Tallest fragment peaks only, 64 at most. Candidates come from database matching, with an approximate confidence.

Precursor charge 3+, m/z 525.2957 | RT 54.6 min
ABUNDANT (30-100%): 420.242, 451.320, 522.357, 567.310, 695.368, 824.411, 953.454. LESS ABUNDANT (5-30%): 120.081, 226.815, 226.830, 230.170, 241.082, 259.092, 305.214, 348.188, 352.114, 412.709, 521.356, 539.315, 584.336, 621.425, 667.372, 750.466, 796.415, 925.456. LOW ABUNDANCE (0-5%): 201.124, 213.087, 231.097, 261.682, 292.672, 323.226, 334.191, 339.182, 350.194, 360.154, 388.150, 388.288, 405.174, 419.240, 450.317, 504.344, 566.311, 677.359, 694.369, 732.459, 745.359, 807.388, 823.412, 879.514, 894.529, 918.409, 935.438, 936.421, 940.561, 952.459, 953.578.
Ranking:
1. [TMTpro]-DFQEEVAK[TMTpro]	99%
Molecular formula: C58[13C]14H114N12[15N]4O22 | Calculated mass: 1572.8645 Da | Intensity explained: 82%
Fragment assignments: 120.081: imm(F), 231.097: internal EE-CO, 241.082: internal EE-H2O, 259.092: internal EE, 261.682: y2^2, 305.214: cleaved tag, 405.174: internal FQE, 420.242: b1, 451.320: y1, 504.344: y2-H2O, 522.357: y2, 539.315: a2, 567.310: b2, 621.425: y3, 667.372: a3, 677.359: b3-H2O, 695.368: b3, 732.459: y4-H2O, 750.466: y4, 796.415: a4, 807.388: b4-NH3, 824.411: b4, 879.514: y5, 925.456: a5, 935.438: b5-H2O, 936.421: b5-NH3, 953.454: b5

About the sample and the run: Digestion enzyme: trypsin. The instrument was Orbitrap Fusion Lumos.